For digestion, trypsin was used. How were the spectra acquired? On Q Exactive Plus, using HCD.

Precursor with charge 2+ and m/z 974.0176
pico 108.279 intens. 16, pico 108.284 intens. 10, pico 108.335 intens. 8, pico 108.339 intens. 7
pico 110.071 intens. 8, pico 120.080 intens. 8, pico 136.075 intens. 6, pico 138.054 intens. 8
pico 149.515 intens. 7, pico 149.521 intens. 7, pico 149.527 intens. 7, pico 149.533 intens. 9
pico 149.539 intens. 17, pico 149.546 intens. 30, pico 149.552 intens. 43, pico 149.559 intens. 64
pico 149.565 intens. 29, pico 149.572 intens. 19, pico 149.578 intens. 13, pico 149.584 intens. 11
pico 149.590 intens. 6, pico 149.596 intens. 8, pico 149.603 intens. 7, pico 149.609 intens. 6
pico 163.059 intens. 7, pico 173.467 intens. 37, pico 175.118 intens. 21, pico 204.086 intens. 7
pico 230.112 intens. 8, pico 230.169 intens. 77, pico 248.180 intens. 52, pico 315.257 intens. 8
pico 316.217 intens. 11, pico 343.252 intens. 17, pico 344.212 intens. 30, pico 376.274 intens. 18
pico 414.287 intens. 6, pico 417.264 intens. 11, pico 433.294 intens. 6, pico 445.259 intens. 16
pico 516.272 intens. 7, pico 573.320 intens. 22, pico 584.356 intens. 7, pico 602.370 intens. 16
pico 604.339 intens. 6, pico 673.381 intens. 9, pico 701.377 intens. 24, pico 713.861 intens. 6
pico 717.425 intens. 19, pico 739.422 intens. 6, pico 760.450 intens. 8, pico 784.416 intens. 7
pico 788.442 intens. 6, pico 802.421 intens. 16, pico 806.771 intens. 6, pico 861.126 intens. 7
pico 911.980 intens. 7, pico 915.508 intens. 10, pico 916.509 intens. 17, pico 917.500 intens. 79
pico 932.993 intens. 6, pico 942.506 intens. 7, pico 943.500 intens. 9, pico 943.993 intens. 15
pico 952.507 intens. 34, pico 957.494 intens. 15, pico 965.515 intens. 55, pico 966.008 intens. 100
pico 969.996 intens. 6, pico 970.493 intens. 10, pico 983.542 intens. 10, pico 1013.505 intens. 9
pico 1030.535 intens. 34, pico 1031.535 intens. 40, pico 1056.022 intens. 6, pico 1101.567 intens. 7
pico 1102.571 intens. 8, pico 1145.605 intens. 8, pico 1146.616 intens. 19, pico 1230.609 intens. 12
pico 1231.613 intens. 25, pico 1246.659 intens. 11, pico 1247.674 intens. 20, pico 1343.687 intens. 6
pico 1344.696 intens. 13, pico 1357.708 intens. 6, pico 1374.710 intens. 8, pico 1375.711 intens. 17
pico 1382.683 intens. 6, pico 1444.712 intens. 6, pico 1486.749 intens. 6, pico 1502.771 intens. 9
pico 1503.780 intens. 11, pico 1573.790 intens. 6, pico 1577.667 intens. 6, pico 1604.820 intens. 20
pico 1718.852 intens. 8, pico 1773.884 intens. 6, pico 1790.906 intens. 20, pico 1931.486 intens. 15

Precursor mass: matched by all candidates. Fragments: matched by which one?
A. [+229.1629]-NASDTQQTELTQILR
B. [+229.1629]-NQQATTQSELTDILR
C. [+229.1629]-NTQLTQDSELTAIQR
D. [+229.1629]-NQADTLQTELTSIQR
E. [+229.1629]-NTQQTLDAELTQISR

Option E, [+229.1629]-NTQQTLDAELTQISR. In terms of matched b and y ions, the counts are 3 for A, 3 for B, 10 for C, 8 for D and 18 for E.

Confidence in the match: very strong, 99%
Peak labels: y_1 at 175.118, y_5 at 604.339, y_6 at 717.425, y_8 at 917.500, y_10 at 1145.605, y_11 at 1246.659, y_12 at 1374.710, y_13 at 1502.771, b_1 at 344.212, b_2 at 445.259, b_3 at 573.320, b_4 at 701.377, b_5 at 802.421, b_6 at 915.508, b_7 at 1030.535, b_8 at 1101.567, b_9 at 1230.609, b_10 at 1343.687, b_5-18 at 784.416, b_7-17 at 1013.505, a_1 at 316.217, a_2 at 417.264, a_4 at 673.381, parent-17(2+) at 965.515, tag ion at 230.169, b_7 13C at 1031.535, b_8 13C at 1102.571, y_13 13C at 1503.780